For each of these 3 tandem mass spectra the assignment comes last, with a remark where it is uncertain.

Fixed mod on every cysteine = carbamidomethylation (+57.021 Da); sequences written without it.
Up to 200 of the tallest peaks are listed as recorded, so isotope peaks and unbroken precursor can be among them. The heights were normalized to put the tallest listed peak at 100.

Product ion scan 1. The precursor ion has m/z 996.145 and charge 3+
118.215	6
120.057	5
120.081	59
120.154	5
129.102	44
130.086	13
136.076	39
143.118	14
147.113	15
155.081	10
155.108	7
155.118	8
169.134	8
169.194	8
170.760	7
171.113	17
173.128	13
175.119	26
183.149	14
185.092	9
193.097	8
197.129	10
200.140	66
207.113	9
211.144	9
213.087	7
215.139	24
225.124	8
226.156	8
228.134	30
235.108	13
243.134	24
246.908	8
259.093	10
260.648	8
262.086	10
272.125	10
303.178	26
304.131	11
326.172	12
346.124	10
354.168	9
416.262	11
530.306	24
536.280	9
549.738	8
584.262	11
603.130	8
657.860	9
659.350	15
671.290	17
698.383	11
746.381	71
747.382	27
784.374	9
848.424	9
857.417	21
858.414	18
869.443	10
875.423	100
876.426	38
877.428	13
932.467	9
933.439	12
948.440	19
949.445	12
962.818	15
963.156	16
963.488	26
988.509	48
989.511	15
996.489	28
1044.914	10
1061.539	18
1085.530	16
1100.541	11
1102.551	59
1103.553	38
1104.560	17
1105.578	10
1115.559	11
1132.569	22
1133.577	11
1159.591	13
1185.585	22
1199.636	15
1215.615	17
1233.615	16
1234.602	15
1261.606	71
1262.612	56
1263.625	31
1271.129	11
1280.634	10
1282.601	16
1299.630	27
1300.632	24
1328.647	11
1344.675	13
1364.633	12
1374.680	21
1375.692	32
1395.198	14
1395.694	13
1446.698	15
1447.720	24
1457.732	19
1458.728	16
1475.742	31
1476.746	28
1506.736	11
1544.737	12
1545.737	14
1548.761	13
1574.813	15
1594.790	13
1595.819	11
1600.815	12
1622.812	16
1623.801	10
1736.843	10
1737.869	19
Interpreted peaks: imm. F at 120.081, internal LG-CO at 143.118, internal LG at 171.113, y1 at 175.119, internal LT-H2O at 197.129, internal NL-CO at 200.140, a2 at 207.113, internal LT at 215.139, internal EL-H2O at 225.124, internal NL at 228.134, b2 at 235.108, internal EL at 243.134, internal EE at 259.093, internal NM[Oxidation] at 262.086, y3 at 303.178, internal SEE at 346.124, y4 at 416.262, y5 at 530.306, y6 at 659.350, y7 at 746.381, y7+i at 747.382, y8-H2O at 857.417, y8-H2O+i at 858.414, y8 at 875.423, y8+i at 876.426, y8+2i at 877.428, b16-H2O^2 at 933.439, b8 at 948.440, b8+i at 949.445, y9 at 988.509, y9+i at 989.511, b9 at 1061.539, y10-NH3 at 1085.530, y10 at 1102.551, y10+i at 1103.553, a10 at 1104.560, a10+i at 1105.578, b10 at 1132.569, b10+i at 1133.577, y11-CH4SO at 1185.585, a11 at 1233.615, a11+i at 1234.602, b11 at 1261.606, b11+i at 1262.612, b11+2i at 1263.625, y12-CH4SO at 1299.630, y12-CH4SO+i at 1300.632, b12 at 1374.680, b12+i at 1375.692, y13-CH4SO at 1446.698, y13-CH4SO+i at 1447.720, b13-H2O at 1457.732, b13-H2O+i at 1458.728, b13 at 1475.742, b13+i at 1476.746, b14 at 1622.812, b14+i at 1623.801, b15 at 1736.843, b15+i at 1737.869
Peptide candidates:
1. FSEEAIDRIAELTFNM[Oxidation]NLESENLGAR isolated at M+1: low
2. FSEEAIDRIAELTFN[Deamidated]M[Oxidation]NLESENLGAR: very low
Deamidation and a 13C precursor both add about 1 Da.

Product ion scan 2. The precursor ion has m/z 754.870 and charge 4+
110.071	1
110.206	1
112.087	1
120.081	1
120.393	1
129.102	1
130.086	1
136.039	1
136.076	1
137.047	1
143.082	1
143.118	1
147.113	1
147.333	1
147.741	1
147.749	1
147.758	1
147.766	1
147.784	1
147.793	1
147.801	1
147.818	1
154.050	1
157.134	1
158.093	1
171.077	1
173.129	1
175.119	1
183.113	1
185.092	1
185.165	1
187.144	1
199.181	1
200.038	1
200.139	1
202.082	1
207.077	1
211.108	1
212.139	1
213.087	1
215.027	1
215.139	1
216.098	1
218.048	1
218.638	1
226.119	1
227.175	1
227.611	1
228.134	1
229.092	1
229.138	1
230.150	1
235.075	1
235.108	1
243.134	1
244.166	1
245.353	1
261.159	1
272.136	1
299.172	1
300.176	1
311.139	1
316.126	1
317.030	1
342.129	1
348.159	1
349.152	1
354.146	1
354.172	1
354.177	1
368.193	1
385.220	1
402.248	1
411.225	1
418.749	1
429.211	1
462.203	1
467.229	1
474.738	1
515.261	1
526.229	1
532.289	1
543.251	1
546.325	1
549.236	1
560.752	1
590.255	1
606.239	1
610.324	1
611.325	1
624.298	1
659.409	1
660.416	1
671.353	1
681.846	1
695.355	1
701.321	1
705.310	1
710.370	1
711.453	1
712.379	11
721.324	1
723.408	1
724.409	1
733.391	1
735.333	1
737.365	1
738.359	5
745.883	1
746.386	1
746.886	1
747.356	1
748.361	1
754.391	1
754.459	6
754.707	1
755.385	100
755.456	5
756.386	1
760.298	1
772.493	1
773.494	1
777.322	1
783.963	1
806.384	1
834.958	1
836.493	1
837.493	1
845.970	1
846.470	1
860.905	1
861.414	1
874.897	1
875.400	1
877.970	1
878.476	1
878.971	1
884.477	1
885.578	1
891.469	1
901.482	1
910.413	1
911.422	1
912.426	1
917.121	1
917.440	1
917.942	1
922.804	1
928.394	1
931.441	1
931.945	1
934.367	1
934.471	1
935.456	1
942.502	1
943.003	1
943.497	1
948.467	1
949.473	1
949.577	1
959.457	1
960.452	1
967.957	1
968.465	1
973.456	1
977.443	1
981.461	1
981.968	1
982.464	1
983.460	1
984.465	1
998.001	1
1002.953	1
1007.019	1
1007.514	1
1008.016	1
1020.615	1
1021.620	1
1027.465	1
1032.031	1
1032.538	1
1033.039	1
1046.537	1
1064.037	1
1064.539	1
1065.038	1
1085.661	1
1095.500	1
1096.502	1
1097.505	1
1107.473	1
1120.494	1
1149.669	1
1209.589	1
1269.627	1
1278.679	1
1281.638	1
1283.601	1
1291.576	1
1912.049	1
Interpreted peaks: imm. F at 120.081, y1-H2O at 129.102, y1-NH3 at 130.086, y1 at 147.113, b2-CH4SO at 171.077, b2 at 235.075, b3 at 348.159, y7^2 at 418.749, b4 at 462.203, y5-CH4SO at 546.325, b5 at 549.236, y5 at 610.324, y5+i at 611.325, y6-CH4SO at 659.409, y6-CH4SO+i at 660.416, y6 at 723.408, y6+i at 724.409, b7-NH3 at 760.298, y7-CH4SO at 772.493, y7-CH4SO+i at 773.494, b7 at 777.322, y7 at 836.493, y7+i at 837.493, y15-CH4SO^2 at 845.970, y15-CH4SO^2+i at 846.470, y15^2 at 877.970, y15^2+i at 878.476, y15^2+2i at 878.971, y8-CH4SO at 885.578, y16^2 at 942.502, y16^2+i at 943.003, y16^2+2i at 943.497, y8 at 949.577, y17^2 at 1007.019, y17^2+i at 1007.514, y17^2+2i at 1008.016, y9 at 1020.615, y9+i at 1021.620, y18-CH4SO^2 at 1032.031, y18-CH4SO^2+i at 1032.538, y18-CH4SO^2+2i at 1033.039, y18^2 at 1064.037, y18^2+i at 1064.539, y18^2+2i at 1065.038, y10-CH4SO at 1085.661, y22-NH3^2 at 1269.627
Peptide candidates:
1. SM[Oxidation]LNSNNLNEESFNKEEAIILSM[Oxidation]TKK: very high

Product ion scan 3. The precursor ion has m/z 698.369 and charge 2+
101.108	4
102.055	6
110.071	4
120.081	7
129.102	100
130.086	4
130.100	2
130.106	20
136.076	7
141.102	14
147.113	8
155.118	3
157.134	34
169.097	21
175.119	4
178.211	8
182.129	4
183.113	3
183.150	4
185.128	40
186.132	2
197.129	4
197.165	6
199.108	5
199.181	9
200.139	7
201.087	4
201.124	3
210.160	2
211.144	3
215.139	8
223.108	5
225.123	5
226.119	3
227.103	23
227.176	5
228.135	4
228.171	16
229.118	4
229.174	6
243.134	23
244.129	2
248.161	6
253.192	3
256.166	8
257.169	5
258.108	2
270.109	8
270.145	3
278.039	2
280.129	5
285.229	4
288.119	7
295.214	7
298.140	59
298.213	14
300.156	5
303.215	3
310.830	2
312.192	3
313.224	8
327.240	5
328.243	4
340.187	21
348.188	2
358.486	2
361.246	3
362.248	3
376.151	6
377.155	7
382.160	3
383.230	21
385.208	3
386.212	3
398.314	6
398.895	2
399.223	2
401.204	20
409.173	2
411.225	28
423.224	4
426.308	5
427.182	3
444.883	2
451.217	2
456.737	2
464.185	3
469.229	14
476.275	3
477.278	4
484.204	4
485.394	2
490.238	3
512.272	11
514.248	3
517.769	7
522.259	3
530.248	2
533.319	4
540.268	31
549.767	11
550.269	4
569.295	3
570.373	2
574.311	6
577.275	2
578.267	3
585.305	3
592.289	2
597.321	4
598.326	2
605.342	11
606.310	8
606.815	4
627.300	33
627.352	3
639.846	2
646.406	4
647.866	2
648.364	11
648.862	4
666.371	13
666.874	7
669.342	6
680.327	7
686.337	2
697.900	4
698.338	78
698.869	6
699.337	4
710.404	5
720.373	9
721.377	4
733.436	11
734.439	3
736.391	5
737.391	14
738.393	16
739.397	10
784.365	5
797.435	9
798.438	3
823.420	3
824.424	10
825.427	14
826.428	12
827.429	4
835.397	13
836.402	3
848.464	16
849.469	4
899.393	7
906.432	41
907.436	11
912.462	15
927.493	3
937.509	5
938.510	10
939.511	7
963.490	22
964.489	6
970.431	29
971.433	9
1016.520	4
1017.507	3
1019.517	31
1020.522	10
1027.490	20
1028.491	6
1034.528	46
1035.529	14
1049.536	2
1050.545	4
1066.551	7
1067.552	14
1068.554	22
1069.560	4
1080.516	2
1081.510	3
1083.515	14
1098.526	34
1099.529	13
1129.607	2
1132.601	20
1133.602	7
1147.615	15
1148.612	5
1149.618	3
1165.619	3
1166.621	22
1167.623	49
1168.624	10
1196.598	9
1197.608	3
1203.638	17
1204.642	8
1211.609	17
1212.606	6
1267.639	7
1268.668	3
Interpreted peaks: none made
Peptide candidates: unknown

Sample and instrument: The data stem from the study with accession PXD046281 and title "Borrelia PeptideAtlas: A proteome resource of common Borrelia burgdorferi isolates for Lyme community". The sample was prepared from Borreliella burgdorferi. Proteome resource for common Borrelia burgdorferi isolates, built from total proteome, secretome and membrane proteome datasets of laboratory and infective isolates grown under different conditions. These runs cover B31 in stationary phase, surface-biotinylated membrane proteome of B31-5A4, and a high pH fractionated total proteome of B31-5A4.